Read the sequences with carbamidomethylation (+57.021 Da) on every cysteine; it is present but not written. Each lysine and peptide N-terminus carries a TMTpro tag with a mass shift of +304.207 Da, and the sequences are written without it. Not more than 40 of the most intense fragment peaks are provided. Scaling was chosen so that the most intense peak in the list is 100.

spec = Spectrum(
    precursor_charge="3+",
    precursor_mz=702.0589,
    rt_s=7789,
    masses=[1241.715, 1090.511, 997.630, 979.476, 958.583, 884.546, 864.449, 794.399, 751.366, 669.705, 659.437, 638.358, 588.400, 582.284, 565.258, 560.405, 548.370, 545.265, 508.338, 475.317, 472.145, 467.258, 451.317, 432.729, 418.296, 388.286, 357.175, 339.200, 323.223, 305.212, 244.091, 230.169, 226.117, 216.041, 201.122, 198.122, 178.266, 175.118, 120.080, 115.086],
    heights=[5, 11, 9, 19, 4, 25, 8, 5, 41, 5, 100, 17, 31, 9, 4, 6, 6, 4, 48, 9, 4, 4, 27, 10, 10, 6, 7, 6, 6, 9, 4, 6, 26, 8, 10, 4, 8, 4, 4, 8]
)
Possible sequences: {"LGLAPQIQDLY(+79.97)GK": 0.99}
Elemental formula: C81[13C]14H157N18[15N]4O28P
Calculated mass: 2103.1626 Da
Error: -3.7 ppm
Share of listed intensity explained: 82%
Backbone bonds with an ion: 11 of 12
Order not shown by the fragments: P5-Q6
Fragment matches: internal PQ-CO at 198.122, imm Y(ph) at 216.041, internal PQ at 226.117, internal QD at 244.091, whole tag at 305.212, internal PQI at 339.200, internal IQD at 357.175, b1 at 418.296, y4^2 at 432.729, y1 at 451.317, internal PQIQ at 467.258, internal DLY(+79.97) at 472.145, b2 at 475.317, y2 at 508.338, y6-H2O^2 at 545.265, a3 at 560.405, internal PQIQD at 582.284, b3 at 588.400, b4 at 659.437, y3 at 751.366, y4 at 864.449, b6 at 884.546, y5 at 979.476, b7 at 997.630, y6-NH3 at 1090.511

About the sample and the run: Cleavage enzyme: trypsin. The fragmentation method was HCD.